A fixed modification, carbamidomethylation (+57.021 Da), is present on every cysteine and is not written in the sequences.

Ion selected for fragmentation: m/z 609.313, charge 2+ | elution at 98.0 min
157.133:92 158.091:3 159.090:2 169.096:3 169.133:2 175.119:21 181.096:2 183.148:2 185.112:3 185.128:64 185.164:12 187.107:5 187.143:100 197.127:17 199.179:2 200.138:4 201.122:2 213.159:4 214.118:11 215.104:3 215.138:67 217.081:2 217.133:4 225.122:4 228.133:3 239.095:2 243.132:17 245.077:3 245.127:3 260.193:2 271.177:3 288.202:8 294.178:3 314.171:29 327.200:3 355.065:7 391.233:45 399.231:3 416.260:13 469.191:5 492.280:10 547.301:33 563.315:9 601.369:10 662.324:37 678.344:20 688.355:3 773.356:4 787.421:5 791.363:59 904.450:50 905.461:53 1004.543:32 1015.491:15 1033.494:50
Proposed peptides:
1. ALEIEDMQLR (0.99)
Modifications: none | Theoretical neutral mass: 1216.6122 Da | Share of listed intensity explained: 65% | Bond coverage: 8 of 9 | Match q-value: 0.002 | Residues whose order the peaks leave open: A1-L2
Peak annotations: 157.133 = a2; 158.091 = y1-NH3; 175.119 = y1; 185.128 = b2; 215.138 = internal LE-CO; 217.081 = internal ED-CO; 225.122 = internal LE-H2O; 243.132 = internal LE; 245.077 = internal ED; 271.177 = y2-NH3; 288.202 = y2; 314.171 = b3; 399.231 = y3-NH3; 416.260 = y3; 547.301 = y4; 662.324 = y5; 773.356 = y6-H2O; 791.363 = y6; 904.450 = y7; 905.461 = y7+i; 1015.491 = y8-H2O; 1033.494 = y8

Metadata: Enzyme used for proteolysis: trypsin. Source instrument: Q Exactive.